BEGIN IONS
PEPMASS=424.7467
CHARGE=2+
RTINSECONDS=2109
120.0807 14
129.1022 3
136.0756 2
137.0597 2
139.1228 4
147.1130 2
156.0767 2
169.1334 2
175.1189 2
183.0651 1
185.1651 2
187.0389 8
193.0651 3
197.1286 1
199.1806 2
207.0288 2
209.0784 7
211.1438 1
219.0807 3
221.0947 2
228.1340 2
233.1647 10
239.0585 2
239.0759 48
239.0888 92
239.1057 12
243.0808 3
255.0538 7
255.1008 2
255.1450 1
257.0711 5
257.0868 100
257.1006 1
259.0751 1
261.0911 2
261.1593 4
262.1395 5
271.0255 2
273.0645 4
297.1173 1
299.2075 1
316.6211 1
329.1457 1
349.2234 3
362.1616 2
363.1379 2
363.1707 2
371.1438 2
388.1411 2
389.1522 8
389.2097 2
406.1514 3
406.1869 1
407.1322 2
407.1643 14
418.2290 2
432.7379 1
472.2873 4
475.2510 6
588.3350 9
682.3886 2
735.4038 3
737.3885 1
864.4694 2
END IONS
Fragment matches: y1 = 147.1130 | y2 = 262.1395 | y4 = 418.2290 | y5 = 475.2510 | y6 = 588.3350 | y7 = 735.4038 | b2 = 261.1593 | y1-H2O = 129.1022 | a2 = 233.1647 | imm(F) = 120.0807
Possible sequences:
1. IFLGGVDK 90%
Molecular formula: C40H65N9O11 | Error: -1.8 ppm | Share of listed intensity explained: 13% | Cleavages seen: 6 of 7 | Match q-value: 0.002 | Observed mass: 847.479 Da | Residues the ladder does not order: G5-V6

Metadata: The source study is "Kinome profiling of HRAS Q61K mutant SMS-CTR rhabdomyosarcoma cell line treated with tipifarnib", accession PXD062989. Sample source (organism): Homo sapiens. Conditions of this sample: strain: SMS-CTR; material: rhabdomyosarcoma cell line; genotype: HRAS Q61K mutant; extract: multiplexed kinase inhibitor bead enrichment. Digestion protease: trypsin. Which instrument and fragmentation? Q Exactive HF and HCD.